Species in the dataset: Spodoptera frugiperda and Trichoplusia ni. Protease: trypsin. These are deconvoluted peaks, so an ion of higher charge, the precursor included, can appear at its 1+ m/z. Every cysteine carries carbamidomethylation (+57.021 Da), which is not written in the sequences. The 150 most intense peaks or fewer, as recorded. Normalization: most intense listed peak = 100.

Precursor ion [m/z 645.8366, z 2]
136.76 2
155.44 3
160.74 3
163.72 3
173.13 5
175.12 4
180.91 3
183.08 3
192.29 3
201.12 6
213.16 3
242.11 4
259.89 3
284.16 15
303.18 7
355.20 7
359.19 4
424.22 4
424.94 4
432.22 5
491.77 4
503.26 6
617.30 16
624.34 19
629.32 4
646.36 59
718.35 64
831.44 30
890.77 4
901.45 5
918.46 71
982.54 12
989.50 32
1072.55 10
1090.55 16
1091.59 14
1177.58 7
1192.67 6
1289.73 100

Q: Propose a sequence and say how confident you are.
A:
* LSTASLTNAEGAR (almost certain)

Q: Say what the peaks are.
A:
  175.12 y1
  303.18 y3
  432.22 y4
  503.26 y5
  617.30 y6
  718.35 y7
  831.44 y8
  918.46 y9
  989.50 y10
  1090.55 y11
  1177.58 y12
  201.12 b2
  901.45 y9-NH3
  1072.55 y11-H2O
  284.16 b3-H2O
  355.20 b4-H2O
  173.13 a2

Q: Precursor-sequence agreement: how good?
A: A theoretical m/z of 645.8360 puts the error at +0.9 ppm.

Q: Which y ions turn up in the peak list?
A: y1, y3, y4, y5, y6, y7, y8, y9, y10, y11 and y12.